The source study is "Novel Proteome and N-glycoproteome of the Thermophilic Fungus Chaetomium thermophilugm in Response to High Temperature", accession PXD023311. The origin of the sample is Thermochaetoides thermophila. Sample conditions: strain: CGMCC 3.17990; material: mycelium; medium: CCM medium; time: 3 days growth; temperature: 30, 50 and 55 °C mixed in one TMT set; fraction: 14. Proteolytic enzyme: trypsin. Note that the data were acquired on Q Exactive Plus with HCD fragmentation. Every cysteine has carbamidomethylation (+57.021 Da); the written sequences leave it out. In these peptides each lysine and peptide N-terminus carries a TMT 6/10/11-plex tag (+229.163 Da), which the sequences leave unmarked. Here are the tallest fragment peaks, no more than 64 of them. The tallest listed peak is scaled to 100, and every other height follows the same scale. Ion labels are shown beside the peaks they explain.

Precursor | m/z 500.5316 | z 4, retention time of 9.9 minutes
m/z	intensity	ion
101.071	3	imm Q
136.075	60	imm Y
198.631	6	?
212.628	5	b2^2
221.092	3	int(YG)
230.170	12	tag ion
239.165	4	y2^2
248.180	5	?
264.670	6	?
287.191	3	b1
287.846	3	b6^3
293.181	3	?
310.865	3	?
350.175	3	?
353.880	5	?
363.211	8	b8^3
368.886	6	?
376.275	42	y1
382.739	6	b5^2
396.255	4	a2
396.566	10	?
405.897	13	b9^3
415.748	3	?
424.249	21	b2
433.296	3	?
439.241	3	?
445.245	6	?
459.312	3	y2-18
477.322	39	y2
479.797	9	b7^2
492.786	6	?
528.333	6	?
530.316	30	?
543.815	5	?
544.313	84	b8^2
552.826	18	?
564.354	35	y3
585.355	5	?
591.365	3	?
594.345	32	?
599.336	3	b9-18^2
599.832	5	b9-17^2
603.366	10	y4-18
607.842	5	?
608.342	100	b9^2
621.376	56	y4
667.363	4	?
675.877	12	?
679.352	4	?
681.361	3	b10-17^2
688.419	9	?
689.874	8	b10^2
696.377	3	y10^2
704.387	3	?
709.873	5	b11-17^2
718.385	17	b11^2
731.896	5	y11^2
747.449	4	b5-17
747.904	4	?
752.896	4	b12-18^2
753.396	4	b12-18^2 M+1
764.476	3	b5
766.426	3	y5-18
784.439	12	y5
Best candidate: GHLARPPEQYGSTK (confidence 99%)
Calculated mass: 1998.1053 Da
Bonds covered: 13 of 13
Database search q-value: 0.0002
From protein: Putative aryl-alcohol protein (CTHT_0046570, G0S9N9)
Protein positions: 253-266
Organism: Chaetomium thermophilum
Order taken from the database: none